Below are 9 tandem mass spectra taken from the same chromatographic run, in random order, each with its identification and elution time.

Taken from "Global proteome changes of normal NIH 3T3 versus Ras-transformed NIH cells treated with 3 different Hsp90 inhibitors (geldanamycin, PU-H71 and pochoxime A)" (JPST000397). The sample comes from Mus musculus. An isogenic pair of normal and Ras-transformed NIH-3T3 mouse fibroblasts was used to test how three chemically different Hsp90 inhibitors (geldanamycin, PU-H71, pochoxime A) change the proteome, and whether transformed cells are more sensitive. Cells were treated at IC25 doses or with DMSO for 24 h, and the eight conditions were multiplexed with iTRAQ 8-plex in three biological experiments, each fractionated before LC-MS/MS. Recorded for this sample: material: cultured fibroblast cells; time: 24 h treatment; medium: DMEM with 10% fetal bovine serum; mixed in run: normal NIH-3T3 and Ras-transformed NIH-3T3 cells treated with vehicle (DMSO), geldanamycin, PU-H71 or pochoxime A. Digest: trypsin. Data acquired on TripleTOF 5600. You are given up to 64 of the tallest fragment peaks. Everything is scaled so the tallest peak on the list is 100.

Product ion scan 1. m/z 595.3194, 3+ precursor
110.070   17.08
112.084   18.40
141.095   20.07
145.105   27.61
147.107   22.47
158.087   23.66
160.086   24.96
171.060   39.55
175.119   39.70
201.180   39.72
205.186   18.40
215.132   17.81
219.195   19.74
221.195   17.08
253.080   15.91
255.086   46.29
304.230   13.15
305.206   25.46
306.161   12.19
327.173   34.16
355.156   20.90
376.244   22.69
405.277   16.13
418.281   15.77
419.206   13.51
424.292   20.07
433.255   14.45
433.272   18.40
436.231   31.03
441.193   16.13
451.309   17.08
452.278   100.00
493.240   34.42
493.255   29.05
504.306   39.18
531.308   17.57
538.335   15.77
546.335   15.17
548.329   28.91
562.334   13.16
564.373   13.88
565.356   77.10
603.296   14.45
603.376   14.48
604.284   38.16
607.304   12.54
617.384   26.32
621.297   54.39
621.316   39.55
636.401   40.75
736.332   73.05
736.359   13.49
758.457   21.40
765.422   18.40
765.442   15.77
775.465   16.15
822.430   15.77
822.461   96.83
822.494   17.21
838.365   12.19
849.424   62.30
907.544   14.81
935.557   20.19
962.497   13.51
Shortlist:
  (itraq8)-FIAEGIIDQGGGFR	99%
What each peak is:
b1	452.278
b5	822.461
b2	565.356
y7	736.332
y8	849.424
b3	636.401
y1	175.119
y6	621.316
y6-NH3	604.284
y4	436.231
y5	493.255
b6	935.557
a1	424.292
b4	765.442
y4-NH3	419.206
y9	962.497
Eluted at 43.4 min

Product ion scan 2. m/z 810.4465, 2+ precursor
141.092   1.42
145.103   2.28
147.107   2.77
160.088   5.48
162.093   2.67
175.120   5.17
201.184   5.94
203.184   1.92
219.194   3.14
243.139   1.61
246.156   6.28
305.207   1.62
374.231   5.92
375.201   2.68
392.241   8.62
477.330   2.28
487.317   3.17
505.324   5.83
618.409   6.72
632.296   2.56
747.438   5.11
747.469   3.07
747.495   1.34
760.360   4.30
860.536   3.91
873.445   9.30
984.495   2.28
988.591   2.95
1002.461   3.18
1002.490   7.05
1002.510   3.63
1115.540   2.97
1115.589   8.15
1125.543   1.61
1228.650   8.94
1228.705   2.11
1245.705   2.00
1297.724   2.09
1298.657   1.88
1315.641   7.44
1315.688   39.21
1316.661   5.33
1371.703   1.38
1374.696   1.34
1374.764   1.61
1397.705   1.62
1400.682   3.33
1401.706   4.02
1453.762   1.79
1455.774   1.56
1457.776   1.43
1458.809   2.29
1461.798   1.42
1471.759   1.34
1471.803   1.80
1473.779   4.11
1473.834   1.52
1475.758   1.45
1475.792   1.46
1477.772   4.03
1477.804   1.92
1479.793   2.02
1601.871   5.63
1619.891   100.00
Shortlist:
  (itraq8)-SLLEIQQEEAR	99%
What each peak is:
prec	1619.891
y7	873.445
y10	1228.650
b1	392.241
y9	1115.589
y8	1002.490
b3	618.409
y2	246.156
b2	505.324
y1	175.120
y6	760.360
b5	860.536
b2-H2O	487.317
b4	747.469
b6	988.591
y3	375.201
y5	632.296
a2	477.330
b8	1245.705
b9	1374.764
Eluted at 27.6 min

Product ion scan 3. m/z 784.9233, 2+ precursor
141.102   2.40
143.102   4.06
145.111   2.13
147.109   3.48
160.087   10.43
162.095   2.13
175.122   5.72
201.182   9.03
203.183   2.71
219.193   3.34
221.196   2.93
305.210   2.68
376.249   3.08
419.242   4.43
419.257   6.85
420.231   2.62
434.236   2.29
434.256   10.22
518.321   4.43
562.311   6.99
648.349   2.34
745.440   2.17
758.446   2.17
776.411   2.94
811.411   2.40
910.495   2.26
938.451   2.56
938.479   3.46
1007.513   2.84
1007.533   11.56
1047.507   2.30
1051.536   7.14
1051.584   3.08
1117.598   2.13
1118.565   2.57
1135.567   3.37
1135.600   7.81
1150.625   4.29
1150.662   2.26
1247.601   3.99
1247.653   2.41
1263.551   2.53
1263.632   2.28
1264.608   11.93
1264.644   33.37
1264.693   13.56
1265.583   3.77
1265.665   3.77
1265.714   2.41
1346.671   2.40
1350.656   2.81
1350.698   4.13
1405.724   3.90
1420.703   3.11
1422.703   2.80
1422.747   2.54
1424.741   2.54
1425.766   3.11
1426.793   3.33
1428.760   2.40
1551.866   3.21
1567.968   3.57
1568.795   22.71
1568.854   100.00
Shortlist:
  (itraq8)-EQPVYAMTGLR	99%
What each peak is:
prec	1568.854
b9-NH3	1264.608
y9	1007.533
b1	434.256
y10	1135.600
b2	562.311
y1	175.122
prec-NH3++	776.411
y10-NH3	1118.565
y7	811.411
y6	648.349
b9-H2O	1263.632
y8	910.495
b4	758.446
y10-H2O	1117.598
Eluted at 29.9 min

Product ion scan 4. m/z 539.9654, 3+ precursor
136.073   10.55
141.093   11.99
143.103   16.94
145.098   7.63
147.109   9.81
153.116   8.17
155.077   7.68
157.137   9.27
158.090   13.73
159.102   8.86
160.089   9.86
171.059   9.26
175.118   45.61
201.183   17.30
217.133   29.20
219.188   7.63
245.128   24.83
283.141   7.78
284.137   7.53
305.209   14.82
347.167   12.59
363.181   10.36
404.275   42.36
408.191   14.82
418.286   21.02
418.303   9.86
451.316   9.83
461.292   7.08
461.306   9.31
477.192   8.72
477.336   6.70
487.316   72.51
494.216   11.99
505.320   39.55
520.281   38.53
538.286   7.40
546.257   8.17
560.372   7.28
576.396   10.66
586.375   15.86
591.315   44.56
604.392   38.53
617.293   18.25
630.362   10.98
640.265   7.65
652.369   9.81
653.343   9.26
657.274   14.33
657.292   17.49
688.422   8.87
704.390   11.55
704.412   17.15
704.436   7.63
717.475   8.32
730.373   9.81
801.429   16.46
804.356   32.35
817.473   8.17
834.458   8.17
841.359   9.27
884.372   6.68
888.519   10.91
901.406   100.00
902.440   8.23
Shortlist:
  (itraq8)-VTVIPFYMGMR	99%
What each peak is:
y7	901.406
b2-H2O	487.316
y1	175.118
b1	404.275
b2	505.320
b3	604.392
y6	804.356
PF-CO internal	217.133
PF internal	245.128
y5	657.292
b3-H2O	586.375
intact tag	305.209
PFY internal	408.191
y1-NH3	158.090
y4	494.216
a3	576.396
Y immonium	136.073
y3	363.181
y4-NH3	477.192
b4	717.475
y5-NH3	640.265
a2	477.336
y7-NH3	884.372
Eluted at 46.5 min

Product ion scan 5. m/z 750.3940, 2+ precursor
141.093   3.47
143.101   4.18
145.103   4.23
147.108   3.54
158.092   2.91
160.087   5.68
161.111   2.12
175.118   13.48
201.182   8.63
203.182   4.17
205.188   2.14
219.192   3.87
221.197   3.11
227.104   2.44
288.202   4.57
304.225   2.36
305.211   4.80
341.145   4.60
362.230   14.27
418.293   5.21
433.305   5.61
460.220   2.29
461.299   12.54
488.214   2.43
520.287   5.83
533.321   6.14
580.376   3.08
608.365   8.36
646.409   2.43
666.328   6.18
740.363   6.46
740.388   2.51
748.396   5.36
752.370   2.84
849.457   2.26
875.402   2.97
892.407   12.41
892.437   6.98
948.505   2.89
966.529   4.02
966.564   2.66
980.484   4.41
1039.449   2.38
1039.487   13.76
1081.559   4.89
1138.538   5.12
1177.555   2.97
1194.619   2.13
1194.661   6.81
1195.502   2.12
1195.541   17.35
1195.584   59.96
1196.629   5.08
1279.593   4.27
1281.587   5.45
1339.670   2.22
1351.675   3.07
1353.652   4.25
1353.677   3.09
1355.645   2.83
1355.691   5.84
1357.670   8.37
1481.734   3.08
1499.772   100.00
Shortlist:
  (itraq8)-GVFPENFTER	99%
What each peak is:
prec	1499.772
b1	362.230
y8	1039.487
y1	175.118
b2	461.299
y7	892.407
b3	608.365
y5	666.328
a2	433.305
y9	1138.538
b8	1196.629
intact tag	305.211
PEN internal	341.145
a3	580.376
y7-NH3	875.402
y1-NH3	158.092
b6	948.505
FPEN internal	488.214
Eluted at 30.4 min

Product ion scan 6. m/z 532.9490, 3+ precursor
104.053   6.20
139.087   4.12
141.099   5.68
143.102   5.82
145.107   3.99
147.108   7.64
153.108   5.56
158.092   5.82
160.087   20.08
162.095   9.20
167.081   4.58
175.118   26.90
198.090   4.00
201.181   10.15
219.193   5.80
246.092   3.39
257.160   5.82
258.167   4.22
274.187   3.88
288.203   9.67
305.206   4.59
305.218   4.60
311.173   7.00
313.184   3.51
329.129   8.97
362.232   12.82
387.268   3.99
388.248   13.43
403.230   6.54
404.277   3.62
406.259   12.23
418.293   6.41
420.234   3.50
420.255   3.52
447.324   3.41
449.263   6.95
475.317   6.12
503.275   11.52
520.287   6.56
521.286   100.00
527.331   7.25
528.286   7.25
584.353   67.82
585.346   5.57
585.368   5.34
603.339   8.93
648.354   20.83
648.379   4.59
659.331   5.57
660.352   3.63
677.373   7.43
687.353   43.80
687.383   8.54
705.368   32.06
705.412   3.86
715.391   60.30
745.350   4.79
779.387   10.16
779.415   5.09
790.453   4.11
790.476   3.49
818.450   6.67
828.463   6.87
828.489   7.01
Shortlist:
  (itraq8)-TDPSIMGGM(ox)IVR	95%
What each peak is:
b2	521.286
y7-CH4SO	715.391
b4-H2O	687.353
b4	705.368
y1	175.118
y6	648.354
b1	406.259
b2-H2O	503.275
y7	779.387
a4	677.373
y5-CH4SO	527.331
b5	818.450
M immonium	104.053
y1-NH3	158.092
y2-NH3	257.160
a5	790.453
y3	387.268
y2	274.187
MGG internal	246.092
Eluted at 26.1 min

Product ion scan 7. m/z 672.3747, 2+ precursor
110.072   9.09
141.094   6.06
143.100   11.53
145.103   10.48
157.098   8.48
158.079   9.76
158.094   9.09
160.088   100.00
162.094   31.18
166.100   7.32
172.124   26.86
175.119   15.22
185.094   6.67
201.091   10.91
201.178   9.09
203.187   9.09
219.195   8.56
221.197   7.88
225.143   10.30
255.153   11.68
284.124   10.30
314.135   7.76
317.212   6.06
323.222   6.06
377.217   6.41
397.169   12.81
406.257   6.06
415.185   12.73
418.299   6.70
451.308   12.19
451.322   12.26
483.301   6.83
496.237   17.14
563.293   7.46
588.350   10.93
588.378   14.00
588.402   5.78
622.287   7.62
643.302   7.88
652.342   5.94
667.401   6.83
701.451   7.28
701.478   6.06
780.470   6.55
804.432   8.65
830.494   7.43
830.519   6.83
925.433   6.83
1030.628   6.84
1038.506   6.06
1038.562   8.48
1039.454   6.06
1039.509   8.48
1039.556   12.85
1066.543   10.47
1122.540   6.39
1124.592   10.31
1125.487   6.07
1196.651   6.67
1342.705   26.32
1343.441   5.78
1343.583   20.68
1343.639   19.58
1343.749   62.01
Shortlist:
  (ac)-AAETVELHK(itraq8)	99%
What each peak is:
prec	1343.749
b5-H2O	496.237
y2	588.378
b4-H2O	397.169
b4	415.185
y1	451.322
H immonium	110.072
a2	157.098
b6	643.302
b3	314.135
y4	830.494
y3	701.451
y6	1030.628
b2	185.094
Eluted at 21.1 min

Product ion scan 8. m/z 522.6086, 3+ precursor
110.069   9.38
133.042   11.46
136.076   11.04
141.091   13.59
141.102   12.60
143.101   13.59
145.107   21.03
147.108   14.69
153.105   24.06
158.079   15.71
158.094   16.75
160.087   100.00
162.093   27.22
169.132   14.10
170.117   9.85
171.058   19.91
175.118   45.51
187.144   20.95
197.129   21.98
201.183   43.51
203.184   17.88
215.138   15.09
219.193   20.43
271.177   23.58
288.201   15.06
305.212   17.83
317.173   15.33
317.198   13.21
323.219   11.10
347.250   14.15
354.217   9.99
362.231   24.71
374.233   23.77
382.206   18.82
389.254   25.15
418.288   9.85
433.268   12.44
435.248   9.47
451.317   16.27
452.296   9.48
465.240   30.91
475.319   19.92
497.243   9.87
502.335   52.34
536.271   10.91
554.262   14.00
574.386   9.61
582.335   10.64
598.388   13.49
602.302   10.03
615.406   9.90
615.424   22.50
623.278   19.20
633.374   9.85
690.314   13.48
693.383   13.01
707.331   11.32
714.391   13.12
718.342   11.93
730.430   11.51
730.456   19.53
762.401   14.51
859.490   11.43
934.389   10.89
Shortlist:
  (itraq8)-C(cam)AGNEDIITLR	99%
What each peak is:
y4	502.335
y1	175.118
b1	465.240
y3	389.254
y2-NH3	271.177
y5	615.424
y6	730.456
intact tag	305.212
y1-NH3	158.094
y2	288.201
y5-NH3	598.388
b4-NH3	690.314
C(cam) immonium	133.042
y7	859.490
b4	707.331
b2	536.271
b6-NH3	934.389
Eluted at 26.7 min

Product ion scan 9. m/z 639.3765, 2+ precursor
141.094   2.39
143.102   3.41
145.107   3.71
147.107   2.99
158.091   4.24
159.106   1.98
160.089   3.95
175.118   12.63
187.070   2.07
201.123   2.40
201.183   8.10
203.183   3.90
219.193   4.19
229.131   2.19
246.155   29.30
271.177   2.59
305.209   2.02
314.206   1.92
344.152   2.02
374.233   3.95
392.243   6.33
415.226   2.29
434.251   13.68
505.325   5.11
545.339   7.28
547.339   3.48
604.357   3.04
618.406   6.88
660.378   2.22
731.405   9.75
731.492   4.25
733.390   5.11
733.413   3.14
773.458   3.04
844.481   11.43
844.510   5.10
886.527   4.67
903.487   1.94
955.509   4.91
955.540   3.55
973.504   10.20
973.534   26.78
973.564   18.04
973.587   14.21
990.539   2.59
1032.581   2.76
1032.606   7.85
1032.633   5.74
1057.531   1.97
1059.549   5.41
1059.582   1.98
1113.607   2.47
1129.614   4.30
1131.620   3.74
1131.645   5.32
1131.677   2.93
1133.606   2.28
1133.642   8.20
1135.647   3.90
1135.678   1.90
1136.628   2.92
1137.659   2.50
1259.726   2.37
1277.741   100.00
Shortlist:
  (itraq8)-ELGELGSLR	90%
What each peak is:
prec	1277.741
b1	434.251
y1	175.118
y8	844.481
y7	731.405
y5	545.339
y1-NH3	158.091
b2	547.339
b4	733.413
b3	604.357
y2-NH3	271.177
b7	990.539
y4-NH3	415.226
intact tag	305.209
Eluted at 30.8 min